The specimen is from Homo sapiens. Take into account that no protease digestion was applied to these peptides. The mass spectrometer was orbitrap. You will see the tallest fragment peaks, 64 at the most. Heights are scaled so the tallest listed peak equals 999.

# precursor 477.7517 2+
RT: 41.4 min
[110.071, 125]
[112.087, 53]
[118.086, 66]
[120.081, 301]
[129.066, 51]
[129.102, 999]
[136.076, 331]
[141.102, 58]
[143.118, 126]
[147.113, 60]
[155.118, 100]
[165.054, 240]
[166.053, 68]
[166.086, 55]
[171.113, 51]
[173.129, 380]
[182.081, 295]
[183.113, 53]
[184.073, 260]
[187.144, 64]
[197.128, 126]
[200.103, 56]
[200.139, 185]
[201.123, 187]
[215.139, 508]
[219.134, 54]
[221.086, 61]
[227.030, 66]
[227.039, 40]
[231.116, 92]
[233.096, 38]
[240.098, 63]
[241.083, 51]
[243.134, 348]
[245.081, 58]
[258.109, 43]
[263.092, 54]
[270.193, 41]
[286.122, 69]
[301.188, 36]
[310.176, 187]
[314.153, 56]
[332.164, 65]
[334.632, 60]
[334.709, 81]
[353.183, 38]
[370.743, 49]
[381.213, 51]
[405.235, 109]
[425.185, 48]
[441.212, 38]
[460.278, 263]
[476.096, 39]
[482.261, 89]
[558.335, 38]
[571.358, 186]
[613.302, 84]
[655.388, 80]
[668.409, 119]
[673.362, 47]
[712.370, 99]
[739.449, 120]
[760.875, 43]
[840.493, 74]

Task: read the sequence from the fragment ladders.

The precursor at m/z 477.7517 with charge 2+ has a neutral mass of 953.489 Da.

y series | from C-terminus | start H2O + H+ (19.018):
y1 182.081: +163.063 = Y
y2 310.176: +128.095 = K
y3 381.213: +71.037 = A
y4 482.261: +101.048 = T
y5 613.302: +131.041 = M
y6 712.370: +99.068 = V
Gap between the last y ion and the whole peptide (MH+): 242.13 = a gap, perhaps E + L/I, or K + N

These singly charged ions give only part of the sequence: (242.13 Da)VMTAKY.

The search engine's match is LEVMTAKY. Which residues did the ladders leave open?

242.13 = LE (calculated 242.127)
The peptide's calculated mass is 953.489 Da.

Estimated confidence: confident, 99%
Fragment ions: 136.076 = imm. Y, 182.081 = y(1), 215.139 = a(2), 243.134 = b(2), 301.188 = int TAK, 310.176 = y(2), 314.153 = int VMT-18, 332.164 = int VMT, 381.213 = y(3), 482.261 = y(4), 613.302 = y(5), 712.370 = y(6)